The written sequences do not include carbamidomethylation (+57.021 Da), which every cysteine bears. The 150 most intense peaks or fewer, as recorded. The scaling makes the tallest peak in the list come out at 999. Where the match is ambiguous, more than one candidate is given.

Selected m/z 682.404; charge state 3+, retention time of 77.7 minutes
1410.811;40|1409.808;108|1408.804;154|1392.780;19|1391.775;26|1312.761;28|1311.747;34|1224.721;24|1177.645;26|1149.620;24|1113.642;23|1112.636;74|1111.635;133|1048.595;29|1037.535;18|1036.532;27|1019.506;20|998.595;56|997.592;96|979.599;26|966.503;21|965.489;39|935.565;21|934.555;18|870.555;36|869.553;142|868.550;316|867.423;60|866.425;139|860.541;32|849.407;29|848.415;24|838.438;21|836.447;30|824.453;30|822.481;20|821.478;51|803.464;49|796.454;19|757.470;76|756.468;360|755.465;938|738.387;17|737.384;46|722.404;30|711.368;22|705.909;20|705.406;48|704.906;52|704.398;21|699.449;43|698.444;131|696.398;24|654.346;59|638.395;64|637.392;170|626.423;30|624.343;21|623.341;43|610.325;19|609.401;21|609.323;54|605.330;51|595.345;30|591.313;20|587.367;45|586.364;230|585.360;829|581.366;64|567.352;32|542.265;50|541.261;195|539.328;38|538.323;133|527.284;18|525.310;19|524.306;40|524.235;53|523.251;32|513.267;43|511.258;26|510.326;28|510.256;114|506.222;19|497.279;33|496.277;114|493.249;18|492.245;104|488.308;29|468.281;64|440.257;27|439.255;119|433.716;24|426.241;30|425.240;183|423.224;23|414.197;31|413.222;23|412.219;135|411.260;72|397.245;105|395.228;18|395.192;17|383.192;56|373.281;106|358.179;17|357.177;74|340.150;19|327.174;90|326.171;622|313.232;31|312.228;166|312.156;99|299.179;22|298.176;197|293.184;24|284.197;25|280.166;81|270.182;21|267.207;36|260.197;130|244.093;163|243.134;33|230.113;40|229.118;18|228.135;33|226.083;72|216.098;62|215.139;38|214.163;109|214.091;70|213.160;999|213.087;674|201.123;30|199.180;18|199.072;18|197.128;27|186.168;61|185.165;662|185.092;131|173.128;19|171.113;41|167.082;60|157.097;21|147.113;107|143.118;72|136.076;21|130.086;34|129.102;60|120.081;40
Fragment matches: y1 +K 147.113; y2 +L 260.197; y3 +I 373.281; y4 +D 488.308; y5 +P 585.360; y5++ 293.184; y6 +L 698.444; y7 +G 755.465; y8 +L 868.550; y9 +E 997.592; y10 +N 1111.635; y11 +I 1224.721; y12 +S 1311.747; y13 +P 1408.804; y13++ 704.906; b2 +VI 213.160; b3 +V 312.228; b5 +PD 524.306; b6 +I 637.392; b8 +PS 821.478; b9 +I 934.555; b10 +N 1048.595; b11 +E 1177.645; y1-H2O 129.102; y1-NH3 130.086; y5-H2O 567.352; y13-NH3 1391.775; y13-NH3++ 696.398; b8-H2O 803.464; a2 185.165; a6 609.401; internal LG-CO 143.118; internal PS-CO 157.097; internal PS-H2O 167.082; internal LG 171.113; internal SI-CO 173.128; internal PS 185.092; internal VP 197.128; internal SI 201.123; internal PD 213.087; internal EL-CO 215.139; internal NE-CO 216.098; internal NE-H2O 226.083; internal IN 228.135; internal DI 229.118; internal EL 243.134; internal NE 244.093; internal IPS-H2O 280.166; internal LGL 284.197; internal IPS 298.176; internal VPD 312.156; internal PDI 326.171; internal INE 357.177; internal GLPD 383.192; internal IPSI 411.260; internal PSIN 412.219; internal NELG 414.197; internal PDIP 423.224; internal IVPD 425.240; internal LPDI 439.255; internal PDIPS 510.256; internal PSINE 541.261; internal PDIPSI 623.341; internal PSINEL 654.346; a2 iso1 186.168; internal PD iso1 214.091; b2 iso1 214.163; internal IPS iso1 299.179; b3 iso1 313.232; internal PDI iso1 327.174; internal INE iso1 358.179; internal PSIN iso1 413.222; internal IVPD iso1 426.241; internal LPDI iso1 440.257; internal PDIPS iso1 511.258; b5 iso1 525.310; internal PSINE iso1 542.265; y5 iso1 586.364; y5 iso2 587.367; internal PDIPSI iso1 624.343; b6 iso1 638.395; y6 iso1 699.449; y13++ iso1 705.406; y13++ iso2 705.909; y7 iso1 756.468; y7 iso2 757.470; b8 iso1 822.481; y8 iso1 869.553; y8 iso2 870.555; b9 iso1 935.565; y9 iso1 998.595; y10 iso1 1112.636; y10 iso2 1113.642; y12 iso1 1312.761; y13-NH3 iso1 1392.780; y13 iso1 1409.808; y13 iso2 1410.811
Rank 1: VIVPDIPSINELGLPDILK 0.99
Modified residues: none; Formula: C95H161N21O28; Theoretical neutral mass: 2044.1820 Da; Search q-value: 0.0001; Precursor neutral mass: 2044.190 Da; Order not shown by the fragments: V1-I2, P4-D5

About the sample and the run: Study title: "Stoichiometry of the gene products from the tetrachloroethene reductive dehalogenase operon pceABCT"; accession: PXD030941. This sample is of Dehalobacter restrictus origin. Proteins were cut into peptides with trypsin. These are HCD spectra acquired on Orbitrap Exploris 480.